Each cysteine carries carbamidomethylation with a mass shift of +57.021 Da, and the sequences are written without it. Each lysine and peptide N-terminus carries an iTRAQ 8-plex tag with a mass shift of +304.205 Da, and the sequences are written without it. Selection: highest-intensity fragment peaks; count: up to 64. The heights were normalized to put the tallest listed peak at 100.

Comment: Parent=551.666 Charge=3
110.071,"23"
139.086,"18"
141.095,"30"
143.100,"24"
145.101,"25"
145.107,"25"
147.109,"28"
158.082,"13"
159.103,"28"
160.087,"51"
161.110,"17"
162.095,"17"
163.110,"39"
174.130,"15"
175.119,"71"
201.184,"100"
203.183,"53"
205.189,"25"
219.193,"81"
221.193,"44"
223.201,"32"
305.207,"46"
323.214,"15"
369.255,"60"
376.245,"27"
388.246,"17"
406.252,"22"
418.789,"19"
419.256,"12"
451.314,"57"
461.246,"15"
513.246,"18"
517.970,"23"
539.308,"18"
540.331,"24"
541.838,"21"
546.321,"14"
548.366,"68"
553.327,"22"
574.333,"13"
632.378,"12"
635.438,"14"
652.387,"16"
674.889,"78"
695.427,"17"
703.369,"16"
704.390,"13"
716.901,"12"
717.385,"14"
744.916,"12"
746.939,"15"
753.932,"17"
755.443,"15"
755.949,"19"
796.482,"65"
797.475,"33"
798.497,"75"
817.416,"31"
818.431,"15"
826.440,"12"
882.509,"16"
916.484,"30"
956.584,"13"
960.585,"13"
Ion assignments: y1 175.119, b1 2+ 369.255, b2 2+ 418.789, y4 461.246, b4 2+ 540.331, y5 574.333, y6 703.369, y7 817.416, y8 916.484
ID: KVNEIASQR
Certainty: 99%
Mods: only the fixed ones | Elemental formula: C57[13C]14H125N21[15N]2O21 | Calculated monoisotopic mass: 1651.9831 Da | Cleavages seen: 6 of 8 | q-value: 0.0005 | From protein: PCI domain-containing protein (PHATRDRAFT_522, B7G7V4) | Location: 159-167 | Organism: Phaeodactylum tricornutum | Precursor neutral mass: 1651.976 Da

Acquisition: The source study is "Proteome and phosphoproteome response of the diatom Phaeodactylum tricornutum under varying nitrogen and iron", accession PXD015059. The sample was taken from Phaeodactylum tricornutum. Protease: trypsin. Spectra from LTQ Orbitrap Velos.